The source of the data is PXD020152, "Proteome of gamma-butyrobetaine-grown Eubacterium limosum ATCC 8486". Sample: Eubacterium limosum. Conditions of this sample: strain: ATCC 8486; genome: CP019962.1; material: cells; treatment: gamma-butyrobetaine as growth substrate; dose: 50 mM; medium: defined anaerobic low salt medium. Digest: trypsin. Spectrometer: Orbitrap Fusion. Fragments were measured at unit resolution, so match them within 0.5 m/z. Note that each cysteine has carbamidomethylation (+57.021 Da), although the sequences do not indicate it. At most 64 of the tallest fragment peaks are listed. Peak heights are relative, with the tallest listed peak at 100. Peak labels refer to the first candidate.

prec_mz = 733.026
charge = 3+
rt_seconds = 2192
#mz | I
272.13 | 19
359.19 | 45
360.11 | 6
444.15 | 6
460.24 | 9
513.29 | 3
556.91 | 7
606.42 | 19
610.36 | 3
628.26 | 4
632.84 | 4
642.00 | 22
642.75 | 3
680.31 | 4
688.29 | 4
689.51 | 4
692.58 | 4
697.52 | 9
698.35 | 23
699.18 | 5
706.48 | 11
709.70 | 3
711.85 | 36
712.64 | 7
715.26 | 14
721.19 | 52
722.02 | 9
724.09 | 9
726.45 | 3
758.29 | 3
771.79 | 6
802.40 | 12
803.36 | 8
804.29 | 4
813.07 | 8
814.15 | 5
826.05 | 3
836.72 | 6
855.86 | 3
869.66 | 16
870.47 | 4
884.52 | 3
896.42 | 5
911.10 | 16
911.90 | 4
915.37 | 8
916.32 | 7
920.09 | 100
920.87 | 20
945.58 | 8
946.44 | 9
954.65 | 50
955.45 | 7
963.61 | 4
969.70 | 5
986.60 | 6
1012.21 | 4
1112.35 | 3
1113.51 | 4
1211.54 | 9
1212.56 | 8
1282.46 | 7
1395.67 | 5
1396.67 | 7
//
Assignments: y2 (272.13), y3 (359.19), y4 (460.24), y6 (688.29), y7 (802.40), y8 (915.37), y9 (986.60), y18 2+ (969.70), b7 (721.19), b10 (1112.35), b10 2+ (556.91), b11 (1211.54), b11 2+ (606.42), b12 (1282.46), b12 2+ (642.00), b13 (1395.67), b13 2+ (698.35), b15 2+ (813.07), b16 2+ (869.66), b17 2+ (920.09), b18 2+ (963.61), b19 2+ (1012.21), b12-H2O 2+ (632.84), b17-H2O 2+ (911.10), b18-H2O 2+ (954.65), y3 13C (360.11), b7 13C (722.02), y7 13C (803.36), b11 13C (1212.56)
Leading candidate: QMFGAEGYEVVAINDLTSPR (prob. 99%)
Modified residues: none
Backbone bonds with an ion: 12 of 19
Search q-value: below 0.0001
Protein's organism: Eubacterium limosum
Order not shown by the fragments: Q1-M2, F3-G7, Y8-V10